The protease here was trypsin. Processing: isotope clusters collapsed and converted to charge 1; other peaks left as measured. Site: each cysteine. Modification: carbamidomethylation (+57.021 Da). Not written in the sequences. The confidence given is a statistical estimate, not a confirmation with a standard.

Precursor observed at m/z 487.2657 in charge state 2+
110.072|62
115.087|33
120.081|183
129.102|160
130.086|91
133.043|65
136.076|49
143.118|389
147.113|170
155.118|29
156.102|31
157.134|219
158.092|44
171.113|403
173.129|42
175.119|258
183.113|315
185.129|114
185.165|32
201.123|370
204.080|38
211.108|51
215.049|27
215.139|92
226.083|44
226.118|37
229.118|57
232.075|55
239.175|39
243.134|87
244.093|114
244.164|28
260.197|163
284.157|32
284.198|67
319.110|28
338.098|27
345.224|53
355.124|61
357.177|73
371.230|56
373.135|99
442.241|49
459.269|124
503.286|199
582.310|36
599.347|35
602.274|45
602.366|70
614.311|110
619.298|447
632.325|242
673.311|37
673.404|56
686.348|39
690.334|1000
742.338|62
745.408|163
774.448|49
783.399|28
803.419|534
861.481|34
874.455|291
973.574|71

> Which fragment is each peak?
C(cam) immonium: 133.043
a2: 143.118
int AI-CO: 157.134
y1-NH3: 158.092
b2: 171.113
y1: 175.119
int AI: 185.129
int AC-CO: 204.080
int AC: 232.075
b3: 284.198
y3: 345.224
y4-NH3: 442.241
y4: 459.269
y5-NH3: 602.274
y5: 619.298
y6-NH3: 673.311
y6: 690.334
y7: 803.419
y8: 874.455

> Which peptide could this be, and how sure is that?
{"VAIACNGLR": 0.99}

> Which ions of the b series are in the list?
b2 and b3.

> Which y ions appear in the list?
y1, y3, y4, y5, y6, y7 and y8.

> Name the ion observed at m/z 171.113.
The m/z 171.113 peak is b2, meaning the first 2 residues (VA), charge 1+.